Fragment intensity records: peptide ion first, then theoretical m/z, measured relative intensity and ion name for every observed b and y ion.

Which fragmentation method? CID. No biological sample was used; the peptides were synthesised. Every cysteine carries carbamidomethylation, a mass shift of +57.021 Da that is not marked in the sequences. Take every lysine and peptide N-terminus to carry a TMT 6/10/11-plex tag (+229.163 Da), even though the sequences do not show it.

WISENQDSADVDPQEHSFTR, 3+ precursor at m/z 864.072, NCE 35
276.167:2 <y2>
324.167:4 <y5++>
388.688:4 <y6++>
416.250:17 <b1>
423.235:8 <y3>
452.717:4 <y7++>
501.244:4 <y8++>
510.267:29 <y4>
529.334:46 <b2>
616.366:17 <b3>
647.326:42 <y5>
665.805:8 <y11++>
701.323:12 <y12++>
745.408:50 <b4>
776.369:35 <y6>
802.353:6 <y14++>
904.427:13 <y7>
923.404:10 <y16++>
987.510:25 <b6>
1001.480:100 <y8>
1040.974:23 <b16++>
1084.490:12 <b17++>
1087.983:8 <y19++>
1102.537:48 <b7>
1116.507:60 <y9>
1158.024:10 <b18++>
1189.569:10 <b8>
1215.575:25 <y10>
1260.606:12 <b9>
1330.602:17 <y11>
1375.633:33 <b10>
1401.639:6 <y12>
1474.701:15 <b11>
1488.671:6 <y13>
1589.728:71 <b12>
1603.698:2 <y14>

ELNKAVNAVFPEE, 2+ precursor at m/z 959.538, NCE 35
374.156:8 <y3>
472.297:2 <b2>
521.224:6 <y4>
557.355:3 <b6++>
614.377:16 <b7++>
649.895:34 <b8++>
691.330:1 <y6>
699.429:88 <b9++>
772.964:100 <b10++>
821.490:2 <b11++>
886.011:13 <b12++>
943.598:2 <b4>
1014.635:2 <b5>
1113.703:5 <b6>
1227.746:3 <b7>
1298.783:3 <b8>
1397.852:13 <b9>
1544.920:15 <b10>

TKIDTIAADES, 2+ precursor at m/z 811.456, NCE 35
492.194:1 <y5>
509.321:11 <b5++>
565.863:23 <b6++>
601.381:37 <b7++>
636.900:20 <b8++>
646.351:8 <y10++>
688.476:3 <b2>
694.414:100 <b9++>
706.325:3 <y7>
758.935:64 <b10++>
801.560:2 <b3>
916.587:11 <b4>
1017.634:2 <b5>
1130.719:5 <b6>
1201.756:3 <b7>
1272.793:2 <b8>
1291.694:1 <y10>

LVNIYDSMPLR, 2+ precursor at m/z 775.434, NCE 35
343.254:30 <b1>
359.681:2 <y6++>
385.256:3 <y3>
442.323:11 <b2>
516.296:2 <y4>
556.366:9 <b3>
603.328:100 <y5>
604.311:14 <y10++>
669.450:14 <b4>
718.355:6 <y6>
832.513:4 <b5>
881.419:9 <y7>
947.540:79 <b6>
994.503:5 <y8>
1034.572:8 <b7>
1108.546:15 <y9>
1165.612:12 <b8>
1207.614:16 <y10>
1375.749:4 <b10>

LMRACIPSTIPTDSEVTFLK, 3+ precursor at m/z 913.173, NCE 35
315.702:1 <b3++>
343.254:7 <b1>
376.276:41 <y1>
431.235:3 <b5++>
474.295:9 <b2>
487.777:4 <b6++>
489.360:29 <y2>
526.813:1 <y7++>
536.304:5 <b7++>
579.820:8 <b8++>
584.327:5 <y8++>
630.396:61 <b3>
636.428:36 <y3>
683.377:26 <y10++>
686.886:100 <b10++>
701.433:4 <b4>
735.412:8 <b11++>
737.476:76 <y4>
739.919:13 <y11++>
785.936:9 <b12++>
790.443:7 <y12++>
833.959:5 <y13++>
836.544:41 <y5>
843.449:100 <b13++>
861.464:21 <b5>
882.485:64 <y14++>
886.965:26 <b14++>
939.027:7 <y15++>
951.487:55 <b15++>
965.587:13 <y6>
974.548:29 <b6>
1001.021:54 <b16++>
1019.042:4 <y16++>
1051.545:33 <b17++>
1052.619:55 <y7>
1054.561:9 <y17++>
1071.600:4 <b7>
1125.079:20 <b18++>
1132.612:3 <y18++>
1158.632:5 <b8>
1167.646:13 <y8>
1181.621:21 <b19++>
1198.132:7 <y19++>
1259.680:16 <b9>
1268.694:8 <y9>
1365.746:84 <y10>
1372.764:53 <b10>
1478.830:1 <y11>
1666.910:4 <y13>
1763.963:1 <y14>

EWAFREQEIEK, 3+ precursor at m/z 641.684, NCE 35
188.642:2 <y1++>
309.705:2 <y3++>
359.213:19 <b1>
376.276:27 <y1>
460.253:27 <b5++>
505.318:46 <y2>
524.774:13 <b6++>
545.292:8 <b2>
580.827:6 <y7++>
588.804:21 <b7++>
616.329:27 <b3>
618.402:46 <y3>
653.325:40 <b8++>
654.361:13 <y8++>
689.880:13 <y9++>
709.867:2 <b9++>
747.445:15 <y4>
763.398:19 <b4>
774.388:31 <b10++>
782.920:100 <y10++>
875.504:27 <y5>
1004.546:10 <y6>
1305.642:2 <b8>